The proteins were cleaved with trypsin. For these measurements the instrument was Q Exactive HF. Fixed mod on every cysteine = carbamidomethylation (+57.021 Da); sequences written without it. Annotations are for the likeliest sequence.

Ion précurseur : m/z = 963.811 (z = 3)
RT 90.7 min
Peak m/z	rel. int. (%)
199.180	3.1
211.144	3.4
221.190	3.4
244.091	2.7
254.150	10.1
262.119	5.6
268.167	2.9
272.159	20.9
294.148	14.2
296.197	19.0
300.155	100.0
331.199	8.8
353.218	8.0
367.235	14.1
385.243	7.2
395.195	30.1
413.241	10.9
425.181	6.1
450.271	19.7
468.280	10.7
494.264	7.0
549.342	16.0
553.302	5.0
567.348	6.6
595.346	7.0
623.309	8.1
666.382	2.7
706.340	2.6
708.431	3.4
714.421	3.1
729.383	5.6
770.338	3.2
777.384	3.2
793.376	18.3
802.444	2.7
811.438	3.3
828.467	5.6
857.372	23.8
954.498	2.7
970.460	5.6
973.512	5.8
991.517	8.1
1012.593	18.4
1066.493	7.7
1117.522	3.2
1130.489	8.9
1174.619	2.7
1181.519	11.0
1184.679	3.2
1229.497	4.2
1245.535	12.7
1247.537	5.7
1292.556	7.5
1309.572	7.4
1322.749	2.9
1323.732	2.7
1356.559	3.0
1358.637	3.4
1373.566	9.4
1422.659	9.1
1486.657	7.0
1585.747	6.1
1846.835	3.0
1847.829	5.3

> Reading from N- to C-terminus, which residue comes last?
The residue is lysine (K).

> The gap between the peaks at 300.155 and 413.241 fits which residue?
The gap comes to 113.086. The residue that fits is leucine or isoleucine (L/I), residue mass 113.084.

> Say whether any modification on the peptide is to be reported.
Affirmative: oxidation on M20 and oxidation on M24.

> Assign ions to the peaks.
y2 +M(+15.99)K = 294.148, y3 +T = 395.195, y4 +V = 494.264, y5 +E = 623.309, y6 +M(+15.99) = 770.338, y7 +S = 857.372, y8 +I = 970.460, y9 +C = 1130.489, y11 +QD = 1373.566, y12 +L = 1486.657, b3 +GEI = 300.155, b4 +L = 413.241, b7 +PVV = 708.431, y3-CH4SO = 331.199, y6-CH4SO = 706.340, y7-CH4SO = 793.376, y9-CH4SO = 1066.493, y10-CH4SO = 1181.519, y11-CH4SO = 1309.572, y11-NH3 = 1356.559, y12-CH4SO = 1422.659, y15-CH4SO = 1846.835, a3 = 272.159, a4 = 385.243, int LP = 211.144, int QD = 244.091, int FN = 262.119, int PVV = 296.197, int PVVA = 367.235, int FNY = 425.181, int PVVAT = 468.280, int PVVATV = 567.348, y15-CH4SO+i = 1847.829

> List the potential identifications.
GEILPVVATVFNYLQDCISM(+15.99)EVTM(+15.99)K 0.99

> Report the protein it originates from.
Alpha-2-macroglobulin (DPMN_107739, A0A9D4K7I7), residues 949 to 973; it is shared, with other genes numbering 1.

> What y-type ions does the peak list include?
y2, y3, y4, y5, y6, y7, y8, y9, y11 and y12.

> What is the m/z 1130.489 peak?
That peak, m/z 1130.489, is y9: the last 9 residues (CISMEVTMK), charge 1+.